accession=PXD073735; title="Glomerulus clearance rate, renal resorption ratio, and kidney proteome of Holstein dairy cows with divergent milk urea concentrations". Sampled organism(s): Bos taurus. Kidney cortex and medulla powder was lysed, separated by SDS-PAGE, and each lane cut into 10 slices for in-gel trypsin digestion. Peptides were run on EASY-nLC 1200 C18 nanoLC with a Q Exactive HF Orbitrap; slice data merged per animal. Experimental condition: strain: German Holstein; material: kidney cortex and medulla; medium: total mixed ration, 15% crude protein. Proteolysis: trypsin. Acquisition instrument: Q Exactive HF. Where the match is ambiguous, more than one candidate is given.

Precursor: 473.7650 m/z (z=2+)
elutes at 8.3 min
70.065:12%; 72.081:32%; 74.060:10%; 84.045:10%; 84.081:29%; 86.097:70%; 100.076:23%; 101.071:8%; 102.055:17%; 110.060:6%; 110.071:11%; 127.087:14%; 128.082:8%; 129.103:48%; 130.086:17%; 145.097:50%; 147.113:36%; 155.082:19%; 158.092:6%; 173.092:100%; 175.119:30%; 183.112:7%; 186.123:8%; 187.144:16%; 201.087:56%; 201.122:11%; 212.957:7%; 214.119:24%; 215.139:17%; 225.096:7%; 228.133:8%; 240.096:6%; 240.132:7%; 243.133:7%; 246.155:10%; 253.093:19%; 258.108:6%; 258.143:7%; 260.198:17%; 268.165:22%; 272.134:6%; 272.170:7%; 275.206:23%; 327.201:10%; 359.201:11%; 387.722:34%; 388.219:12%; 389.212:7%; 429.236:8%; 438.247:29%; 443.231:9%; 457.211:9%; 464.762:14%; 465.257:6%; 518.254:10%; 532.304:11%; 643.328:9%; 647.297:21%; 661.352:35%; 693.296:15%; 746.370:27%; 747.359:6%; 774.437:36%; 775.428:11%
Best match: ATLEQEKK
Confidence: 0.99
Modified residues: none
Formula: C40H71N11O15
Theoretical neutral mass: 945.5131 Da
Precursor mass error: +2.5 ppm
Protein match: Early endosome antigen 1 (EEA1, A0AAA9T7M1)
Protein positions: 1239-1246
Species: Bos taurus
Residues whose order the peaks leave open: Q5-E6
Assigned peaks: Imm-T at 74.060, Imm-E-H2O at 84.045, Imm-K-NH3 at 84.081, Imm-L/I at 86.097, Imm-Q at 101.071, Imm-E at 102.055, y(1)-H2O at 129.103, y(1)-NH3 at 130.086, a(2) at 145.097, y(1) at 147.113, b(2)-H2O at 155.082, b(2) at 173.092, int. TL-CO at 187.144, int. TL at 215.139, int. EQ-H2O at 240.096, int. LE at 243.133, int. EQ at 258.108, y(4)-NH3(2+) at 258.143, b(3)-H2O at 268.165, y(2) at 275.206, y(6)(2+) at 387.722, y(7)-H2O(2+) at 429.236, y(7)(2+) at 438.247, parent-H2O(2+) at 464.762, y(4) at 532.304, y(5) at 661.352, y(6) at 774.437